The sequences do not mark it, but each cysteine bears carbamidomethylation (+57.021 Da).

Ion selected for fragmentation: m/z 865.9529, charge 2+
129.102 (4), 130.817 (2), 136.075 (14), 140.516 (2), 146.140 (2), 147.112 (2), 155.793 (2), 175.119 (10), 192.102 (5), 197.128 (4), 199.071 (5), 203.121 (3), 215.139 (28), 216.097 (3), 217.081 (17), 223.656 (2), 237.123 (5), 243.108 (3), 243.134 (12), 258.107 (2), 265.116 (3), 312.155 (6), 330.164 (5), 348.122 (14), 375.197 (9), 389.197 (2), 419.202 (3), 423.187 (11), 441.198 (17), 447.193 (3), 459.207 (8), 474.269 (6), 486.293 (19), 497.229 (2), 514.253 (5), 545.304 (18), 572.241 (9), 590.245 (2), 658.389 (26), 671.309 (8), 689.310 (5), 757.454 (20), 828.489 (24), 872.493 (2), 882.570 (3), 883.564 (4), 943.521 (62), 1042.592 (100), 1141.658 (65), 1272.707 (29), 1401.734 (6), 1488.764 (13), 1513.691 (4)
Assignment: ELSEMVVDAVLAVAER
How sure: 0.99
Mods: none
Elemental formula: C74H127N19O26S
Error: -0.5 ppm
Intensity explained: 83%
Backbone bonds with an ion: 13 of 15
Protein match: Archaeal thermosome (ths4, A0A060HLU1)
Protein's organism: Nitrososphaera viennensis
Observed mass: 1729.891 Da
Order taken from the database: E1-L2, A14-E15
Interpreted peaks:
129.102 4 ?
130.817 2 ?
136.075 14 ?
140.516 2 ?
146.140 2 ?
147.112 2 ?
155.793 2 ?
175.119 10 y_1
192.102 5 ?
197.128 4 ?
199.071 5 int. SE-H2O
203.121 3 ?
215.139 28 a_2
216.097 3 ?
217.081 17 int. SE
223.656 2 ?
237.123 5 ?
243.108 3 ?
243.134 12 b_2
258.107 2 ?
265.116 3 ?
312.155 6 b_3-H2O
330.164 5 b_3
348.122 14 int. SEM
375.197 9 y_3
389.197 2 ?
419.202 3 ?
423.187 11 ?
441.198 17 b_4-H2O
447.193 3 int. SEMV
459.207 8 b_4
474.269 6 y_4
486.293 19 ?
497.229 2 ?
514.253 5 ?
545.304 18 y_5
572.241 9 b_5-H2O
590.245 2 b_5
658.389 26 y_6
671.309 8 b_6-H2O
689.310 5 b_6
757.454 20 y_7
828.489 24 y_8
872.493 2 ?
882.570 3 ?
883.564 4 ?
943.521 62 y_9
1042.592 100 y_10
1141.658 65 y_11
1272.707 29 y_12
1401.734 6 y_13
1488.764 13 y_14
1513.691 4 ?

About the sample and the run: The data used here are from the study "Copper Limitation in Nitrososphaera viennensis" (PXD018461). Species: Nitrososphaera viennensis EN76. Recorded for this sample: strain: EN76; material: cells; treatment: copper limitation (TETA chelator); time: 13 days; extract: TRIzol protein extract. Digest: trypsin. The mass spectrometer was Q Exactive Plus. The peak lists were processed by MaxQuant, which moves fragments of known charge to their 1+ m/z.